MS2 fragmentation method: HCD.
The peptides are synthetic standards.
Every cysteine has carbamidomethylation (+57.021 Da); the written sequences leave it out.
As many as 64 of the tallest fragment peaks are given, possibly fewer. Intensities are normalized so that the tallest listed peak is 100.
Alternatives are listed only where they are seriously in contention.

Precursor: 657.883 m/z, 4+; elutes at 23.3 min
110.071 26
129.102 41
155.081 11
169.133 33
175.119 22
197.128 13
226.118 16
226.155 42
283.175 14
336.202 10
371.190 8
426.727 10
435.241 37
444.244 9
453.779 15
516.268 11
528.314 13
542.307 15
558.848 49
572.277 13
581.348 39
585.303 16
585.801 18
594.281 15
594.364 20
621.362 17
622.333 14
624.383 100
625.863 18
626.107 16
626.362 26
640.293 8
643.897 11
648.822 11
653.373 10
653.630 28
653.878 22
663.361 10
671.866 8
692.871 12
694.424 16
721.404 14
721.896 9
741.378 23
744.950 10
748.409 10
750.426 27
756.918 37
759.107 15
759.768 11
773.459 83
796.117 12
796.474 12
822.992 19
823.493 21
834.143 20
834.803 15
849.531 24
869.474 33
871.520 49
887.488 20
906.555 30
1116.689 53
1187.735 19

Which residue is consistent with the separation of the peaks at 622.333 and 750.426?
Here the gap is 128.093, a match for lysine (K) with its residue mass of 128.095.

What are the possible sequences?
KPQGPNKHPVGTTVAPLGPKPGPVVR [very strong]

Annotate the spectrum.
624.383	y6
773.459	y16++
1116.689	y11
558.848	y11++
871.520	y18++
226.155	b2
581.348	y18+++
756.918	b15++
435.241	b8-H2O++
169.133	int(PV-CO)
869.474	b8-H2O
906.555	y9
653.630	prec-NH3++++
750.426	b7
110.071	immonium H
849.531	y8
175.119	y1
653.878	prec-NH3++++ isotope
823.493	y17++ isotope
887.488	b8
834.143	y25+++
594.364	y12++
822.992	y17++
1187.735	y12
625.863	y25++++
694.424	y14++
226.118	int(PQ)
453.779	y9++
759.107	y23+++
542.307	b10++
721.404	b14++
283.175	int(GPK)
622.333	b6
197.128	int(PV)
643.897	y13++
155.081	int(GP)
748.409	b15-NH3++
744.950	y15++
653.373	prec-H2O++++
336.202	b3-H2O
444.244	b8++
671.866	b13++